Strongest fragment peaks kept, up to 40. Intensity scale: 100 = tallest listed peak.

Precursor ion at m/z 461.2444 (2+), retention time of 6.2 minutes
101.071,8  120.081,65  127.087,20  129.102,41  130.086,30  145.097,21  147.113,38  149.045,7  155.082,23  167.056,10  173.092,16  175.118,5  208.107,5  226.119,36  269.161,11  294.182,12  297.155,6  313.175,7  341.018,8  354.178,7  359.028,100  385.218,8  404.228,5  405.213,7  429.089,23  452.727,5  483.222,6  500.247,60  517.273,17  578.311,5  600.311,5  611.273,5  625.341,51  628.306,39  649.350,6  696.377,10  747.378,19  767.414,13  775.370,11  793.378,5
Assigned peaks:
101.071  immonium Q
120.081  immonium F
129.102  y1-18
130.086  y1-17
147.113  y1
294.182  y2
385.218  b3
404.228  y3-18
405.213  y3-17
452.727  prec-17^2
483.222  b4-17
500.247  b4
600.311  a5
611.273  b5-17
628.306  b5
747.378  a6
775.370  b6
Match: RVEDQFK, probability 0.99
PTMs: none; Chemical formula: C40H64N12O13; Mass error: +2.9 ppm; Source protein: Cilia- and flagella-associated protein 53 (CFAP53, A8IRJ7); Residues: 453-459; Organism: Chlamydomonas reinhardtii; Neutral mass: 920.474 Da

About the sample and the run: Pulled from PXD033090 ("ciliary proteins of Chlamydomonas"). Organism(s): Chlamydomonas reinhardtii. Experimental condition: strain: 21gr (CC-1690, mt+); genotype: wild type; material: cilia. The protein sample was treated with trypsin for digestion. Instrument used: Q Exactive HF. Fragmentation used: HCD.